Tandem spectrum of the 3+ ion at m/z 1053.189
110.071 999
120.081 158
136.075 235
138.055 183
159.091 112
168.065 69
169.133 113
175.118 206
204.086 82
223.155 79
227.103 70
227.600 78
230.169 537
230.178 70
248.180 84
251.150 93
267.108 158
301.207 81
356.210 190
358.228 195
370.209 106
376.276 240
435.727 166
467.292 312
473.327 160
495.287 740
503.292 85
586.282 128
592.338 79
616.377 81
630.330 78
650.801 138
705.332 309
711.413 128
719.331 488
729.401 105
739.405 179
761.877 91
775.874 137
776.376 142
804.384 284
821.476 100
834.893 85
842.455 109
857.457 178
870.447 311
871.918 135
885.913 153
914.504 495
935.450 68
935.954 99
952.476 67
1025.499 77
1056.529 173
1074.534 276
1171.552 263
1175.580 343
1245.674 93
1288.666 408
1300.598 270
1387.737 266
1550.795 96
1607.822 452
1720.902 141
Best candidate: [+229.1629]-AGHPFMWN[+0.9840]EHLGYVLTC[+57.0215]PSNLGTGLR
Match confidence: near certain, 99%
Mods: a TMT 6/10/11-plex tag on the N-terminus, deamidation on N8 and carbamidomethylation on C17 | Formula: C139[13C]4H214N37[15N]O39S2 | Theoretical neutral mass: 3156.5476 Da | Matched intensity: 79% | Backbone bonds with an ion: 20 of 25 | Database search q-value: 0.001 | Source protein: Creatine kinase M-type (Ckm, P07310) | Location: 267-292 | Organism: Mus musculus | Order not shown by the fragments: P18-N20, G22-L25
Identified fragments:
- 110.07: immonium H
- 495.29: b3
- 230.17: tag ion
- 914.50: y9
- 719.33: b10(2+)
- 1607.82: y15
- 1288.67: y12
- 1175.58: y11
- 467.29: a3
- 870.45: b6
- 804.38: b12(2+)
- 1074.53: y10
- 1300.60: b9
- 1387.74: y13
- 1171.55: b8
- 136.08: immonium Y
- 175.12: y1
- 358.23: b2
- 739.41: b5
- 1056.53: b7
- 435.73: b6(2+)
- 120.08: immonium F
- 267.11: int(EH)
- 885.91: b13(2+)
- 776.38: b11(2+) iso1
- 1720.90: y16
- 650.80: b9(2+)
- 775.87: b11(2+)
- 711.41: a5
- 586.28: b8(2+)
- 159.09: immonium W
- 842.46: a6
- 370.21: b5(2+)
- 935.95: b14(2+) iso1
- 1550.80: y14
- 251.15: int(HL)
- 503.29: y5
- 616.38: y6
- 301.21: b1
- 223.16: int(HL-CO)
- 592.34: b4
- 935.45: b14(2+)

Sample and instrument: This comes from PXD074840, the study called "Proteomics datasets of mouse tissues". Derived from Mus musculus. Conditions of this sample: strain: C57BL/6N; sex: male and female mixed in TMT set. The peptides come from proteins digested with trypsin. Instrument: Orbitrap Exploris 240, HCD.